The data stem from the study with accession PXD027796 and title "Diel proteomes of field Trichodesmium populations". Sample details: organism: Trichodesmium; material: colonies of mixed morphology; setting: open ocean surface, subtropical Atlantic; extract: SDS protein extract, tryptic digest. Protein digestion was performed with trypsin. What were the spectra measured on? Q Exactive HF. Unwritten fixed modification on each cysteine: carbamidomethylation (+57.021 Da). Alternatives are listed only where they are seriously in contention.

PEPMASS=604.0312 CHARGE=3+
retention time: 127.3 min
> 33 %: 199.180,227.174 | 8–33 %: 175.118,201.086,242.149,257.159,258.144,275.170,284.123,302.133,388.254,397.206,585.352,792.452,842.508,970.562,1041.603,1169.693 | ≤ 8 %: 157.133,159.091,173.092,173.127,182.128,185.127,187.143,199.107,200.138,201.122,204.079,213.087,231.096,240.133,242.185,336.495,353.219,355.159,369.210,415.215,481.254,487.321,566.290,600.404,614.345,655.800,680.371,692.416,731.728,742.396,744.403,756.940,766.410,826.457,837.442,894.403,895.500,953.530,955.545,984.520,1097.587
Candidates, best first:
1. LLAETLKAQGGQLVLQK (almost certain, 99%)
Chemical formula: C81H144N22O24 | Calculated mass: 1809.0724 Da | Error: -0.3 ppm | Explained intensity: 78%
Explained peaks:
157.133: int. LA-CO
173.092: int. AE-CO
185.127: int. LA
199.180: a2
200.138: int. KA
201.086: int. AE
213.087: int. ET-H2O
227.174: b2
231.096: int. ET
242.149: int. QL
242.185: int. LK
257.159: y2-H2O
258.144: y2-NH3
275.170: y2
284.123: int. AET-H2O
302.133: int. AET
388.254: y3
415.215: int. LAET
487.321: y4
585.352: y11++
600.404: y5
692.416: y13++
756.940: y14++
792.452: y15++
842.508: y8
953.530: y9-NH3
970.562: y9
1041.603: y10
1169.693: y11